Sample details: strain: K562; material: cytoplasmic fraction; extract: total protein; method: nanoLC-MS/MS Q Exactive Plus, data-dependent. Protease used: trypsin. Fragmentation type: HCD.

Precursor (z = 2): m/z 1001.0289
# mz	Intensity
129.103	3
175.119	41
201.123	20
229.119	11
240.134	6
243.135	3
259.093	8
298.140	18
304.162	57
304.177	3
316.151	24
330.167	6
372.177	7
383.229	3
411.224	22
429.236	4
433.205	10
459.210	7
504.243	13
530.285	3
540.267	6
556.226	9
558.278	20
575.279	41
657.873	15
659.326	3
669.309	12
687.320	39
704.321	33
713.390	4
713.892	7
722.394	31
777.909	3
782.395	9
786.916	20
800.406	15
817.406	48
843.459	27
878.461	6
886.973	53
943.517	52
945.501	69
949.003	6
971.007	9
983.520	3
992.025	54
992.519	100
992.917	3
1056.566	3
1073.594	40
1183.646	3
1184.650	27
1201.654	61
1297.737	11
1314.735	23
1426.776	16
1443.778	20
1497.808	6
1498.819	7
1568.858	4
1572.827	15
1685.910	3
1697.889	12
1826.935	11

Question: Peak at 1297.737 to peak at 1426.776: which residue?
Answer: Subtraction gives 129.039, which matches the residue mass of glutamate (E) (129.043).

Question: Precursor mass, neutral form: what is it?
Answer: 2000.043 Da, which is the difference m/z − 1.00728 multiplied by 2.

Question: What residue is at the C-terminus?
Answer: Arginine (R).

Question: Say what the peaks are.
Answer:
mz,ion
175.119,y1
304.162,y2
433.205,y3
504.243,y4
575.279,y5
704.321,y6
817.406,y7
945.501,y8
1073.594,y9
1201.654,y10
1314.735,y11
657.873,y11(2+)
1443.778,y12
722.394,y12(2+)
1572.827,y13
786.916,y13(2+)
1685.910,y14
843.459,y14(2+)
886.973,y15(2+)
943.517,y16(2+)
229.119,b2
316.151,b3
429.236,b4
558.278,b5
687.320,b6
800.406,b7
1056.566,b9
1184.650,b10
1297.737,b11
1426.776,b12
713.892,b12(2+)
1497.808,b13
1568.858,b14
1697.889,b15
1826.935,b16
1183.646,y10-H2O
713.390,y12-H2O(2+)
777.909,y13-H2O(2+)
878.461,y15-NH3(2+)
298.140,b3-H2O
411.224,b4-H2O
540.267,b5-H2O
669.309,b6-H2O
782.395,b7-H2O
201.123,a2
530.285,a5
659.326,a6
992.025,prec-H2O(2+)
992.519,prec-NH3(2+)
243.135,int(LE)
259.093,int(EE)
330.167,int(SLE)
372.177,int(LEE)
459.210,int(SLEE)
1498.819,b13 13C

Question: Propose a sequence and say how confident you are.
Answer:
  DLSLEEIQKKLEAAEER | high

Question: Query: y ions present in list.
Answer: y1, y2, y3, y4, y5, y6, y7, y8, y9, y10, y11, y12, y13, y14, y15 and y16.

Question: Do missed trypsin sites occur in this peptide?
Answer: 2 found, after K9 and K10.

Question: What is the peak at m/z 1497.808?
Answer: m/z 1497.808 is due to b13, that is, the first 13 residues (DLSLEEIQKKLEA), charge 1+.

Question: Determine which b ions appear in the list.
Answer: b2, b3, b4, b5, b6, b7, b9, b10, b11, b12, b13, b14, b15 and b16.